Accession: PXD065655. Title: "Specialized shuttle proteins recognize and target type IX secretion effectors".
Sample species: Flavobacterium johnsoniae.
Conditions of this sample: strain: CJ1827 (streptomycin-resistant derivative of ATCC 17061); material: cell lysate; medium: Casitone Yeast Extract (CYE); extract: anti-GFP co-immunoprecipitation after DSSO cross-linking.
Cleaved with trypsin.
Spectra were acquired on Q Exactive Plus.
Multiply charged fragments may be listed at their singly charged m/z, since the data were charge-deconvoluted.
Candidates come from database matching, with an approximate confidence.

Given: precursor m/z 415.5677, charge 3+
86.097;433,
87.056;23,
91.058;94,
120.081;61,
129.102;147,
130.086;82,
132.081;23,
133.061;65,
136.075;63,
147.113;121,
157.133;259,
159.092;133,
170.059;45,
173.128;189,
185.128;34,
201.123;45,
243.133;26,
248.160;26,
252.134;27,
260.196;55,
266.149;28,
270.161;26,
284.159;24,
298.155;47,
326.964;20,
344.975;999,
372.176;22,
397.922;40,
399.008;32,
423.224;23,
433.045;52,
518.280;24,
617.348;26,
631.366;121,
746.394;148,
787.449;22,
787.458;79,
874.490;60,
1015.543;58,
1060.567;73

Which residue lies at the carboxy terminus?
Lysine, written K.

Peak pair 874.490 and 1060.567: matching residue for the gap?
The gap comes to 186.077. The residue that fits is tryptophan (W), residue mass 186.079.

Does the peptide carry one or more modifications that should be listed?
None.

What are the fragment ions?
147.11: y1 | 260.20: y2 | 617.35: y5 | 746.39: y6 | 874.49: y7 | 1060.57: y8 | 185.13: b2 | 129.10: y1-H2O | 130.09: y1-NH3 | 157.13: a2 | 86.10: imm. L/I | 159.09: imm. W

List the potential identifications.
AIWKEDELLK (99%)

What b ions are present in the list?
b2.

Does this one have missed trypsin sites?
1 altogether: after K4.